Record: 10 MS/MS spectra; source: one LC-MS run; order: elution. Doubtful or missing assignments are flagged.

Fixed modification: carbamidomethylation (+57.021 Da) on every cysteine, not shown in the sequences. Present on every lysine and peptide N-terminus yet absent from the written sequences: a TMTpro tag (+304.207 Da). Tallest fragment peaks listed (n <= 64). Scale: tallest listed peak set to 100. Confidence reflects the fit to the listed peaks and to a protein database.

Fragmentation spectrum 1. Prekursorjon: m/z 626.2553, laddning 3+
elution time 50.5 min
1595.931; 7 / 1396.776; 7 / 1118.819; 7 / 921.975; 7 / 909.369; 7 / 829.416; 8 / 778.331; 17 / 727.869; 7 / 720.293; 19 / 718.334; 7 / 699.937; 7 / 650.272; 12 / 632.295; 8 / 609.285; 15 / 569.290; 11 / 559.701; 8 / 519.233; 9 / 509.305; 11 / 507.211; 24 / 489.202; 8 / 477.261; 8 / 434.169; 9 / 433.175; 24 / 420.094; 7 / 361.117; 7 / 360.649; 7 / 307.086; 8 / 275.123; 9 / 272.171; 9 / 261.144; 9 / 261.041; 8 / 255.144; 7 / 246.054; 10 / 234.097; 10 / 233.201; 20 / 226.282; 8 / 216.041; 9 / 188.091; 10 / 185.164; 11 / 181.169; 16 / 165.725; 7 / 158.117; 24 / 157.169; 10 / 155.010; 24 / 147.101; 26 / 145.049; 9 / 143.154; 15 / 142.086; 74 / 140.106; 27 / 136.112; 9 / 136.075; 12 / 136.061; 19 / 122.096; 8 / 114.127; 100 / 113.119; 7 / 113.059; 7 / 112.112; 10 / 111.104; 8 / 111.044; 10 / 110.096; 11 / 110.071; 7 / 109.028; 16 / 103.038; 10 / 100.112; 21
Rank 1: GDY(ph)M(ox)TMQMSCPR
Confidence: probable
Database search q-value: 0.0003
Order not fixed by the main ion series: G1-D2, M4-T5, S9-C10, P11-R12
Peak annotations:
- 720.293: b3+
- 778.331: y6+
- 136.075: imm Y
- 650.272: y5+
- 272.171: y2+
- 519.233: y4+
- 216.041: imm Y(ph)
- 477.261: b2+
- 909.369: y7+
- 255.144: y2-NH3+

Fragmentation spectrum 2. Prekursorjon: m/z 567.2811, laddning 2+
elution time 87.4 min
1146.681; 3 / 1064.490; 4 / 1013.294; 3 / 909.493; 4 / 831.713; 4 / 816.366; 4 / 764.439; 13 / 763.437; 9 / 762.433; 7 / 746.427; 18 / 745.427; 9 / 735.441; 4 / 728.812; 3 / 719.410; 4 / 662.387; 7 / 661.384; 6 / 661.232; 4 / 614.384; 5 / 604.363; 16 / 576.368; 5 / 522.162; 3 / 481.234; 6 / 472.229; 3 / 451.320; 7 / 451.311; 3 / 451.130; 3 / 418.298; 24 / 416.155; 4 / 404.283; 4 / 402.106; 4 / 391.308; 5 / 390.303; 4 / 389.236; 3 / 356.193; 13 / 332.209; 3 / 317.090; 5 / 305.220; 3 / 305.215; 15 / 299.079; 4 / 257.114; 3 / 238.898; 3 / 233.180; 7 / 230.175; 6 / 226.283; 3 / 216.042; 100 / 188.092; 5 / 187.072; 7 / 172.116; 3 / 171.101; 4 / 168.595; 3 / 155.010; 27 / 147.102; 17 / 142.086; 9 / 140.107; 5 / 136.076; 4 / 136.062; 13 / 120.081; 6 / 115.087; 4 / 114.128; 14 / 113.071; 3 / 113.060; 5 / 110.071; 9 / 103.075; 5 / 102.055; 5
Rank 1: none found

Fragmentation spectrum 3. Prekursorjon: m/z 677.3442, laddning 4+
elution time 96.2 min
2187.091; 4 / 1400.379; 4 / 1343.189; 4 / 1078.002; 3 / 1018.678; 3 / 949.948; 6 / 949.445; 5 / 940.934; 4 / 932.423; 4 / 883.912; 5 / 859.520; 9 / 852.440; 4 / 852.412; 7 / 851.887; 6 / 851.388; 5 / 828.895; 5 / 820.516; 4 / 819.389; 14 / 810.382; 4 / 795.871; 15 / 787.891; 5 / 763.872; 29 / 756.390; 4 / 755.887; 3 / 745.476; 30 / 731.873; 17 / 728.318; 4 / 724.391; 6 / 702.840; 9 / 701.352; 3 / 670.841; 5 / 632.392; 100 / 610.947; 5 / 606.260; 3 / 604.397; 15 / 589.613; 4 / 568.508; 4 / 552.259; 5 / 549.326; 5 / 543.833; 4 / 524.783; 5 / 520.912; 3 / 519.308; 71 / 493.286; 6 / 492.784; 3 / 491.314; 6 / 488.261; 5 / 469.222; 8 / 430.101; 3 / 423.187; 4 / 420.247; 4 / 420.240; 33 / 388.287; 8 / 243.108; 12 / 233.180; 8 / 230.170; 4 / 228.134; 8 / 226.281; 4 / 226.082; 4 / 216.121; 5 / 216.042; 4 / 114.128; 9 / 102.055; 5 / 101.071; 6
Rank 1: DVIINQEGEY(ph)IKM(ox)FM(ox)R
Confidence: confident
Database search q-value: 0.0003
Order not fixed by the main ion series: Q6-E7, G8-E9, Y10-I11, K12-M13, F14-R16
Peak annotations:
- 632.392: b3+
- 519.308: b2+
- 420.240: b1+
- 745.476: b4+
- 763.872: y9-CH4SO++
- 795.871: y9++
- 604.397: a3+
- 243.108: NQ internal
- 702.840: y7++
- 859.520: b5+
- 228.134: IN internal
- 469.222: y3+
- 101.071: imm Q
- 851.887: y10-H2O++ M+1
- 491.314: a2+
- 670.841: y7-CH4SO++
- 552.259: y4-CH4SO+
- 102.055: imm E
- 851.388: y10-H2O++
- 524.783: y5++
- 216.042: imm Y(ph)
- 430.101: GEY(ph) internal
- 492.784: y5-CH4SO++

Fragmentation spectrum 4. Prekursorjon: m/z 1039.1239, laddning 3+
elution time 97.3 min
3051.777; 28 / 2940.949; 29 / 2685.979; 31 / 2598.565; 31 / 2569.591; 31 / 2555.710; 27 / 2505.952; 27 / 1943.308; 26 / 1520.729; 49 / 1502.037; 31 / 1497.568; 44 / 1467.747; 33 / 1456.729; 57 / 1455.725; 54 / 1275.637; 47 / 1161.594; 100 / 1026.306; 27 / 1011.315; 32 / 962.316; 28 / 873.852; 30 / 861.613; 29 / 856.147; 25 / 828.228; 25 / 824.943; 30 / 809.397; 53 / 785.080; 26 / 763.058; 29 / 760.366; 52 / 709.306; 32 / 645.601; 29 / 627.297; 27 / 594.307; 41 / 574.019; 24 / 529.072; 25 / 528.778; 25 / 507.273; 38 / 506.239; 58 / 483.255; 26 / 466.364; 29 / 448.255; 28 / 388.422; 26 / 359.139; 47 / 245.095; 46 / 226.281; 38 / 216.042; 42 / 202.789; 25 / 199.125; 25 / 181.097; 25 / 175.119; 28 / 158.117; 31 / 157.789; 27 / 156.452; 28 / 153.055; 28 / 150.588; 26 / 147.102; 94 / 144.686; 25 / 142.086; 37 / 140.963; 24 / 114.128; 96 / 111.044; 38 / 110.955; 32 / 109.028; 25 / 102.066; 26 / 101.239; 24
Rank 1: SDSTNSEDNY(ph)VPM(ox)NPGSSTLLAMER
Confidence: likely
Close rivals: SDSTNS(ph)EDNYVPM(ox)NPGSSTLLAMER (unlikely)
Peak annotations (top candidate):
- 1161.594: y11+
- 506.239: y4+
- 1456.729: y14-CH4SO+ M+1
- 1455.725: y14-CH4SO+
- 809.397: b5+
- 760.366: y14++
- 359.139: PM(ox)N internal
- 1275.637: y12+
- 1497.568: b10+
- 216.042: imm Y(ph)
- 594.307: b3+
- 507.273: b2+
- 175.119: y1+

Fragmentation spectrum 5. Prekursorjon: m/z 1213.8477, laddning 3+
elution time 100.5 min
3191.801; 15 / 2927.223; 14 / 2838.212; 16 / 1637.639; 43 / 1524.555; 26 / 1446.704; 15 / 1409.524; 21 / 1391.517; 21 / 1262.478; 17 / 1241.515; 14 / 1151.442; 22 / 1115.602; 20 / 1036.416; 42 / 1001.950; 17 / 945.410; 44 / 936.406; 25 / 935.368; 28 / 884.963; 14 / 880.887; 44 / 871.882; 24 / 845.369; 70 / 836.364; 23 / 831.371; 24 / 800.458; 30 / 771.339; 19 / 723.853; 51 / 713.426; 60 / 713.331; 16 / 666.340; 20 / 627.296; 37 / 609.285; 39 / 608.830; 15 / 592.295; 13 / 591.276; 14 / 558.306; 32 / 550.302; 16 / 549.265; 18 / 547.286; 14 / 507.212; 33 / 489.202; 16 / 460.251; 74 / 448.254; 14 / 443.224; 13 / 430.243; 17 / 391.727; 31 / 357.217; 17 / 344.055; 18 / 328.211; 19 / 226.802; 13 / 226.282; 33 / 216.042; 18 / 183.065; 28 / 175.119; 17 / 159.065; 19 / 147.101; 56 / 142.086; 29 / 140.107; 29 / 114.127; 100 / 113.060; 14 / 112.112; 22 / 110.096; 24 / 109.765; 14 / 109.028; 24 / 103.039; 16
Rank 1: THAVSVSETDDY(ph)AEIIDEEDTY(ph)TMPSTR
Confidence: confident
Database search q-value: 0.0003
Order not fixed by the main ion series: T1-V4, V6-E8, Y22-M24, P25-T27
Peak annotations:
- 460.251: y4+
- 845.369: b12++
- 713.426: b4+
- 723.853: b11++
- 945.410: b14++
- 880.887: b13++
- 1637.639: y13+
- 1036.416: y8+
- 558.306: b8++
- 391.727: b5-H2O++
- 800.458: b5+
- 935.368: y7+
- 1524.555: y12+
- 936.406: b14-H2O++
- 871.882: b13-H2O++
- 836.364: b12-H2O++
- 1151.442: y9+
- 1409.524: y11+
- 1391.517: y11-H2O+
- 1115.602: b8+
- 666.340: b10++
- 216.042: imm Y(ph)
- 1262.478: y10-H2O+
- 357.217: b4++
- 175.119: y1+
- 1001.950: b15++
- 1446.704: b11+
- 608.830: b9++
- 443.224: y4-NH3+

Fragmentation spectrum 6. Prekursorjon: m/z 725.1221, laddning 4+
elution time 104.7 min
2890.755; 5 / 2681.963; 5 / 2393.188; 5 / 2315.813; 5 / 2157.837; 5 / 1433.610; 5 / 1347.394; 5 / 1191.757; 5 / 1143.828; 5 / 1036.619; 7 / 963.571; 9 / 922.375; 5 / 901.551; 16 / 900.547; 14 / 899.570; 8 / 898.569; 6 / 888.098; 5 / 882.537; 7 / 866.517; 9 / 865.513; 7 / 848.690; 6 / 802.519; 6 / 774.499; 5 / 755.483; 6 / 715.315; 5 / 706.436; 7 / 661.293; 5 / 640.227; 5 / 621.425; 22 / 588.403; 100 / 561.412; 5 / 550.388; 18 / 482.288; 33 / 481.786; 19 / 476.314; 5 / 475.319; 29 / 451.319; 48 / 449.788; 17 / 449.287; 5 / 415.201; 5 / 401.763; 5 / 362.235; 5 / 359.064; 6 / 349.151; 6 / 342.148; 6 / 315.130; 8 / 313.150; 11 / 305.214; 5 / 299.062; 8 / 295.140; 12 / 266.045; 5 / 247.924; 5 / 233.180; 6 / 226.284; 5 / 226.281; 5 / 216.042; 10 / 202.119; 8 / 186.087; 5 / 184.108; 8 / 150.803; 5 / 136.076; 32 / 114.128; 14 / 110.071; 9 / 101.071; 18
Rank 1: GLLPSQY(ph)GQEVYDTPPM(ox)AVK
Confidence: possible
Close rivals: GLLPSQYGQEVY(ph)DTPPM(ox)AVK (unlikely); GLLPSQYGQEVYDT(ph)PPM(ox)AVK (unlikely)
Peak annotations (top candidate):
- 588.403: b3+
- 451.319: y1+
- 136.076: imm Y
- 475.319: b2+
- 621.425: y3+
- 481.786: y6++
- 101.071: imm Q
- 550.388: y2+
- 449.788: y6-CH4SO++
- 901.551: b6+ M+1
- 900.547: b6+
- 295.140: PSQ-H2O internal
- 313.150: PSQ internal
- 216.042: imm Y(ph)
- 315.130: GQE internal
- 882.537: b6-H2O+
- 865.513: y5+
- 342.148: PPM(ox) internal
- 898.569: y6-CH4SO+
- 362.235: b1+
- 186.087: GQ internal
- 305.214: whole tag
- 415.201: PM(ox)AV internal

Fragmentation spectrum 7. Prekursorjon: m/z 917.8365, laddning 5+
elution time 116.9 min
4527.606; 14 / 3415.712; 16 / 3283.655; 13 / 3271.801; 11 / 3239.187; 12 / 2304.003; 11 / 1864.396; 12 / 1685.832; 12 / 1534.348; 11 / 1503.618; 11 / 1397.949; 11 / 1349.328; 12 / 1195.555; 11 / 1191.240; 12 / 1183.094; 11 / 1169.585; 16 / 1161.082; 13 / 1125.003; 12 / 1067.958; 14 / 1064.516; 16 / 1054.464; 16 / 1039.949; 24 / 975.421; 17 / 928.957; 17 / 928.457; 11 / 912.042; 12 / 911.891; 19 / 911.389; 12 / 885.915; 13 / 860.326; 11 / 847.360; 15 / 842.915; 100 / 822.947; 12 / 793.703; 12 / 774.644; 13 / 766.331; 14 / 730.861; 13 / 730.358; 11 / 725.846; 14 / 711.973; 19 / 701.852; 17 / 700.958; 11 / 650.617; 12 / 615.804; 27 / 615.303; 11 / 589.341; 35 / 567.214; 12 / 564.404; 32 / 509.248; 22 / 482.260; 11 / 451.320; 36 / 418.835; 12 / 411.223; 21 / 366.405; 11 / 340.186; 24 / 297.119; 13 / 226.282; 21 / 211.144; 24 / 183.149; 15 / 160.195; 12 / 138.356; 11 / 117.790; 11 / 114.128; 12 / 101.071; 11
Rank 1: HFPCGNVNYGY(ph)QQQGLPLEAATAPGAGHY(ph)EDTILK
Confidence: likely
Close rivals: HFPCGNVNY(ph)GYQQQGLPLEAATAPGAGHY(ph)EDTILK (unlikely)
Peak annotations (top candidate):
- 842.915: y12++
- 451.320: y1+
- 589.341: b2+
- 564.404: y2+
- 615.804: b8++
- 340.186: PLE internal
- 509.248: b6++
- 411.223: PLEA internal
- 911.891: b12++ M+1
- 975.421: b13++
- 701.852: y8++
- 928.957: y14++
- 1169.585: y19++
- 1064.516: y17++
- 847.360: b11++
- 725.846: b10++
- 1067.958: b15++
- 730.861: y9++ M+1
- 1161.082: y19-NH3++
- 911.389: b12++
- 730.358: y9++
- 101.071: imm Q
- 482.260: PLEAA internal

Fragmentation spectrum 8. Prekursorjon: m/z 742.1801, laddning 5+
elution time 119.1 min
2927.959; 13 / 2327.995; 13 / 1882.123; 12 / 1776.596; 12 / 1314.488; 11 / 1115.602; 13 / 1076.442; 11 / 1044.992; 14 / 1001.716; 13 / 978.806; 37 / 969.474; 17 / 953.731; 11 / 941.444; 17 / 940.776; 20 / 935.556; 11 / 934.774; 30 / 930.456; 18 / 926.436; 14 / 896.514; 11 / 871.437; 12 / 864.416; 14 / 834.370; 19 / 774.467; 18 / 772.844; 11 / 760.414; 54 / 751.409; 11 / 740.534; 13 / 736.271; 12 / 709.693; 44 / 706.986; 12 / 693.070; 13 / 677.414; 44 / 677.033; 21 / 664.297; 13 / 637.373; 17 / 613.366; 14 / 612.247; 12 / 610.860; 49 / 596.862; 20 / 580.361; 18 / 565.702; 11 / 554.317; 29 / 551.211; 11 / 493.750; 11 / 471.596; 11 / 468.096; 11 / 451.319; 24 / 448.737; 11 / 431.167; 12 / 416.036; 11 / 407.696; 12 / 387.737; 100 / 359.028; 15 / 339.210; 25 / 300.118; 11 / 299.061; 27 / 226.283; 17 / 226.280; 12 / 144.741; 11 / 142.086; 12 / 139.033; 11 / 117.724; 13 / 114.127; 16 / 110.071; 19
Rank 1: GRPITMFIPSDVDNY(ph)DDIRTELPPEK
Confidence: probable
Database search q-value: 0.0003
Order not fixed by the main ion series: G1-F7, P9-D11, D13-N14, Y15-I18, R19-E21
Peak annotations:
- 387.737: y4++
- 760.414: b11++
- 610.860: b8++
- 677.414: y3+
- 554.317: b7++
- 339.210: y3++
- 451.319: y1+
- 940.776: b21+++
- 774.467: y4+
- 930.456: y12++
- 580.361: y2+
- 637.373: y8++
- 1044.992: y14++
- 300.118: PSD internal
- 751.409: b11-H2O++

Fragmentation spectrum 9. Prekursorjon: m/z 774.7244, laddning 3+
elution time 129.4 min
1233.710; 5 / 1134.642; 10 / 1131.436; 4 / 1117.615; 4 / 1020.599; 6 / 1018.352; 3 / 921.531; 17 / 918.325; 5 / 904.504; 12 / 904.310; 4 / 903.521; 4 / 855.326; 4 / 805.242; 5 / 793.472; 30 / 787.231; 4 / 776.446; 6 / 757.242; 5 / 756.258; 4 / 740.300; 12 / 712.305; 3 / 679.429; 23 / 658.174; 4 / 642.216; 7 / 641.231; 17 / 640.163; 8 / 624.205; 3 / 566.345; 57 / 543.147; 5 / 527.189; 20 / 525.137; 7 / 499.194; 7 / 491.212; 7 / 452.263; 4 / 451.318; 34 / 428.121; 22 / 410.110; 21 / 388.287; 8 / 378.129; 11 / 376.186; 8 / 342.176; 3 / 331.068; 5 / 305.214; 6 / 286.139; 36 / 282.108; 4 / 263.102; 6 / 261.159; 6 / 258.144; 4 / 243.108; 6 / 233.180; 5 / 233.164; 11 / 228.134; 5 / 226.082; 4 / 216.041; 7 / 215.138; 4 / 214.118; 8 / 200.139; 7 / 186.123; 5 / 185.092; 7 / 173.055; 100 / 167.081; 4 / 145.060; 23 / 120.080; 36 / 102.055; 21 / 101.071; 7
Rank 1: unknown

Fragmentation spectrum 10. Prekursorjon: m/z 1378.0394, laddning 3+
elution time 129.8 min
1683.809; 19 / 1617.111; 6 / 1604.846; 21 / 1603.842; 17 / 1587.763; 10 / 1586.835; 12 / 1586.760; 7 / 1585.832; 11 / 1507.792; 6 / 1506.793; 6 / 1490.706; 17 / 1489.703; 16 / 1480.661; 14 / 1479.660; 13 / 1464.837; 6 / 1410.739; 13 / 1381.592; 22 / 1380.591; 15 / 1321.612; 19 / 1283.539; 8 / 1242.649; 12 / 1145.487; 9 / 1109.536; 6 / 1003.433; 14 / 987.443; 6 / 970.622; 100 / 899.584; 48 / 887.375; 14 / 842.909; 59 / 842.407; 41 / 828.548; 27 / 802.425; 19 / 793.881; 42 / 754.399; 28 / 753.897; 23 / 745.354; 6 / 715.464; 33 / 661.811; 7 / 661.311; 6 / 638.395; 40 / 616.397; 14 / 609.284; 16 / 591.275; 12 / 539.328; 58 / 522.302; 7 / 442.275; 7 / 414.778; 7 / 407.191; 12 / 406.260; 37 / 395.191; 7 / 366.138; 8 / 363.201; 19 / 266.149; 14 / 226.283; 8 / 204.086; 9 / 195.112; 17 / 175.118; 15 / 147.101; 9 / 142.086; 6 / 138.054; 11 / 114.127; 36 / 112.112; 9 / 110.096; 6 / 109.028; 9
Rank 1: TPLVLAAPPPDSPPAEDVYDVPPPAPDLY(ph)DVPPGLR
Confidence: probable
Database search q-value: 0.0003
Order not fixed by the main ion series: P2-L3, P8-V21, P24-A25, P26-D27, L28-D30, P33-L35
Peak annotations:
- 970.622: b7+
- 842.909: y15++ M+1
- 539.328: y5+
- 899.584: b6+
- 793.881: y14++
- 842.407: y15++
- 638.395: y6+
- 406.260: b1+
- 715.464: b4+
- 828.548: b5+
- 1321.612: y11+
- 363.201: APPP internal
- 1683.809: y15+
- 195.112: PP internal
- 1490.706: y13+ M+1
- 609.284: PPAEDV internal
- 1489.703: y13+
- 175.118: y1+
- 616.397: b3+
- 266.149: APP internal
- 591.275: PPPDSP internal
- 407.191: PPPD internal
- 1587.763: y14+ M+1
- 1586.760: y14+
- 442.275: y4+
- 661.811: y11++ M+1
- 395.191: PPAE internal
- 522.302: y5-NH3+
- 661.311: y11++
- 745.354: y13++
- 1109.536: y9+

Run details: The sample was sourced from Homo sapiens. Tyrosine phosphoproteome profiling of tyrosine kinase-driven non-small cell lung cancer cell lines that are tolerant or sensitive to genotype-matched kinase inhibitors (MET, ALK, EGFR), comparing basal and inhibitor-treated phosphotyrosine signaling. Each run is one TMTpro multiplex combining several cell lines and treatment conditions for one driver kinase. Sample details: material: cultured cancer cells; medium: RPMI-1640 with 10% FBS; extract: phosphotyrosine peptide immunoprecipitation then Fe-NTA enrichment. Digestion enzyme: trypsin. Run on Orbitrap Exploris 480, fragmented with HCD.